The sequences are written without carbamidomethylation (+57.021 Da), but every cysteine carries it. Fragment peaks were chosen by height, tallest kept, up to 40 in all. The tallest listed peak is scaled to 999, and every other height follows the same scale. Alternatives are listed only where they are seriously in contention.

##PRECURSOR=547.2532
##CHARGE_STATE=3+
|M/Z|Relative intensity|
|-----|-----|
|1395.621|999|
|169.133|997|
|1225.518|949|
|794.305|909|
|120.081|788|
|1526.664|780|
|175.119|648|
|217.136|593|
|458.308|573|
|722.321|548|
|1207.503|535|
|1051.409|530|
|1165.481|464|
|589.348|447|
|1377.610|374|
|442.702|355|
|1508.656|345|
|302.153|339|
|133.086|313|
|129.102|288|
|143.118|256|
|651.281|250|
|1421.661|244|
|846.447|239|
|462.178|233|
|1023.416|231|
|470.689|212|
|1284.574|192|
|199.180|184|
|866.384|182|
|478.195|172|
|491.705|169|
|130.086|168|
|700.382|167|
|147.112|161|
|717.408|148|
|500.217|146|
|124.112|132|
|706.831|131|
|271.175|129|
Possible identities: {"IMGIPEDEQMGLLR plus a calcium ion in place of two protons (+37.947 Da), site not determined": 0.90}
Protein: Myosin-9 (Myh9, Q62812)
Protein's organism: Rattus norvegicus
Measured neutral mass: 1638.738 Da
Peak annotations: 175.119 y1, 217.136 a2, 271.175 y2-NH3, 302.153 b3, 458.308 y4, 491.705 y8-NH3 2+, 500.217 y8 2+, 589.348 y5, 700.382 y6-NH3, 717.408 y6, 794.305 b7, 846.447 y7, 1023.416 a9, 1051.409 b9, 1207.503 y10-H2O, 1225.518 y10, 1377.610 y12-H2O, 1395.621 y12, 1508.656 y13-H2O, 1526.664 y13

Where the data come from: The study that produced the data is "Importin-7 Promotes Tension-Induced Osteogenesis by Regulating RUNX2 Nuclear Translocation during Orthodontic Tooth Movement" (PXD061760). The sample under study is from Rattus norvegicus. Sample details: material: bone marrow mesenchymal stem cells (lysate); pull-down: anti-IPO7 antibody; extract: immunoprecipitate. The sample was digested using trypsin. Instrument used: Q Exactive. Where isotope peaks gave a fragment's charge, it was converted to its singly charged m/z.